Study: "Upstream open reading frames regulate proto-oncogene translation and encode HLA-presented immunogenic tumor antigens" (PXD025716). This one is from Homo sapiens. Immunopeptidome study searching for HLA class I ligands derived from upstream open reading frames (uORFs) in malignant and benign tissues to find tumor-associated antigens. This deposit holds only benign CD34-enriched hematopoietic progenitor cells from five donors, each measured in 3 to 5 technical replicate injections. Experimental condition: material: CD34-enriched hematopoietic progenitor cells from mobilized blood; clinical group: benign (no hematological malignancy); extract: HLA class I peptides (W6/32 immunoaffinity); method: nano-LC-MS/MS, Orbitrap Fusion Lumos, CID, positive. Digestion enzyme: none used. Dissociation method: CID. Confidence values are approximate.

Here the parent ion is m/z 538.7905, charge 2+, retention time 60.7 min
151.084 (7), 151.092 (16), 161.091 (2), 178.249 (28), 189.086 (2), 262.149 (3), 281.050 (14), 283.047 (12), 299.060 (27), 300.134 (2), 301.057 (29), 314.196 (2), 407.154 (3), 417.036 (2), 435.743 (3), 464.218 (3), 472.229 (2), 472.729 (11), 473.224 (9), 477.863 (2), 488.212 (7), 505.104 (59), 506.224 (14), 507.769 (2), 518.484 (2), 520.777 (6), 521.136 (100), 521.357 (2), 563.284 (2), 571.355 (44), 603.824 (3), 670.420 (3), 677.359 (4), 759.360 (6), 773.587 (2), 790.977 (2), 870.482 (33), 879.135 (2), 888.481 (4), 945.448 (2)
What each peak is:
262.149: y2
571.355: y5
670.420: y6
407.154: b3
506.224: b4
488.212: b4-18
Peptide matches:
1. YENVVPISR 90%
Molecular formula: C48H77N13O15
Monoisotopic mass: 1075.5662 Da
Precursor error: +0.2 ppm
Taxon: Homo sapiens